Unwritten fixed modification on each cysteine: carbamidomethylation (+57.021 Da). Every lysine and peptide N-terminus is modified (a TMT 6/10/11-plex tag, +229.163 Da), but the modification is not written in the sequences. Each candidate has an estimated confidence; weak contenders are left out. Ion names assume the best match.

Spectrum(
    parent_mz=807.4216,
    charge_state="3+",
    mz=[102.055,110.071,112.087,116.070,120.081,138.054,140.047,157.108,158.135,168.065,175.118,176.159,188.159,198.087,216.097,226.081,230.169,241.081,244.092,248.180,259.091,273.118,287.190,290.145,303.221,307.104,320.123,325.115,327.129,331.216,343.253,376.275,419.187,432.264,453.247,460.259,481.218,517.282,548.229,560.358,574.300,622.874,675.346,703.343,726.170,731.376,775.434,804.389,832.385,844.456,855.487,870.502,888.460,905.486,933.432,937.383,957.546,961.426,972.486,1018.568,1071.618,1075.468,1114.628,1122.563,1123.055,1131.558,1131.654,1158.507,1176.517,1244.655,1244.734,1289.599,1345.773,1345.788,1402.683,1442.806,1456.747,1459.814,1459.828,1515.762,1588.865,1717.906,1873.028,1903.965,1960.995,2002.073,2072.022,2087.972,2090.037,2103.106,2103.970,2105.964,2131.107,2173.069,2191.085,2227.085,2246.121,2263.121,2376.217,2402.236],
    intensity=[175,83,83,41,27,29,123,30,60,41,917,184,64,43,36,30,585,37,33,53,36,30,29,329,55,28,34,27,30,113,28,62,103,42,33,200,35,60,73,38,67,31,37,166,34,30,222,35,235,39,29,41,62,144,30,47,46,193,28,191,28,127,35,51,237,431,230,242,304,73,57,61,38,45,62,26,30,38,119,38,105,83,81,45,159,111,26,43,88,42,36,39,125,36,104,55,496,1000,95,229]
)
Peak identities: 175.12 y1+, 290.15 y2+, 419.19 y3+, 548.23 y4+, 905.49 y5+, 453.25 y5++, 1018.57 y6+, 1131.65 y7+, 1244.73 y8+, 622.87 y8++, 1345.79 y9+, 1459.83 y10+, 1588.87 y11+, 1717.91 y12+, 1903.97 y14+, 1961.00 y15+, 2090.04 y16+, 331.22 b1+, 460.26 b2+, 517.28 b3+, 574.30 b4+, 703.34 b5+, 832.39 b6+, 961.43 b7+, 1075.47 b8+, 1176.52 b9+, 1289.60 b10+, 1402.68 b11+, 1515.76 b12+, 1873.03 b13+, 2002.07 b14+, 2131.11 b15+, 2246.12 b16+, 157.11 y1-H2O+, 273.12 y2-NH3+, 888.46 y5-NH3+, 1114.63 y7-NH3+, 1442.81 y10-NH3+, 972.49 y15-NH3++, 2072.02 y16-H2O+, 1158.51 b9-H2O+, 303.22 a1+, 432.26 a2+, 675.35 a5+, 804.39 a6+, 933.43 a7+, 2103.11 a15+, 198.09 int NT-H2O, 216.10 int NT, 226.08 int EN-H2O, 241.08 int EE-H2O, 244.09 int EN, 259.09 int EE, 731.38 int KEED, 102.06 E immonium, 112.09 R-NH3 immonium, 230.17 whole tag
Proposed sequence: TEGGEEENTILIKEEDR
Chance of being right: 0.99
Next best: none close
Molecular formula: C96[13C]8H172N24[15N]2O39
Calculated mass: 2419.2484 Da
Intensity explained: 63%
Bond coverage: 16 of 16
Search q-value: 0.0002
From protein: Radial spoke head protein 9 homolog (NEMVEDRAFT_v1g149996, A7T8C0)
Protein positions: 90-106
Measured neutral mass: 2419.243 Da
Order not fixed by the main ion series: none

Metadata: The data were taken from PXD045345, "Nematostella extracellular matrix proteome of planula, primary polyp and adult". The sample is from Nematostella vectensis. Proteins were subjected to digestion with trypsin. Instrument: Q Exactive.